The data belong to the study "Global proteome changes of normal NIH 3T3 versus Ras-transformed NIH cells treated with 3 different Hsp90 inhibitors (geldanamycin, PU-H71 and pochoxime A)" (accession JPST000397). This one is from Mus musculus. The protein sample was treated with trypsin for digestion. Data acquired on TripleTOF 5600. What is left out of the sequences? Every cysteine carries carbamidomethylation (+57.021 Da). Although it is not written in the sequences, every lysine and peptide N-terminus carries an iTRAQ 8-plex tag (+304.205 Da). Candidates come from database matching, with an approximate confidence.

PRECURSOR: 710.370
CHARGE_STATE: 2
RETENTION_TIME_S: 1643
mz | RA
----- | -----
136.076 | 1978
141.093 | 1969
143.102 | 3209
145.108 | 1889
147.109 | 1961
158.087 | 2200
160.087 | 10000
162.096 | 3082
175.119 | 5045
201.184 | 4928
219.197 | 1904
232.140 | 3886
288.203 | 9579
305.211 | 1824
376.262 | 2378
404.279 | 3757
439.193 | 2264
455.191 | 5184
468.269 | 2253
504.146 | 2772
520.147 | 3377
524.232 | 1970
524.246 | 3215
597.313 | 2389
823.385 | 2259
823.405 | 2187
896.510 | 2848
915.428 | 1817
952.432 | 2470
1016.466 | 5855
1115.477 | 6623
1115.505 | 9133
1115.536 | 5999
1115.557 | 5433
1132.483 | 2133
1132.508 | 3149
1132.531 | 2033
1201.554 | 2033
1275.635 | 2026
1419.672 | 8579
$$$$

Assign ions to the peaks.
ion	m/z
y1	175.119
y2	232.140
y4	524.246
y7	915.428
y8	1016.466
b1	404.279
b5	896.510
imm. Y	136.076
cleaved tag	305.211

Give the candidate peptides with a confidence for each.
1) VTYIDYEGR (99%)

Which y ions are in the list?
y1, y2, y4, y7 and y8.

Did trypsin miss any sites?
Zero.

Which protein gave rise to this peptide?
Cleavage and polyadenylation specificity factor subunit 2 (Cpsf2, O35218), residues 535 to 543.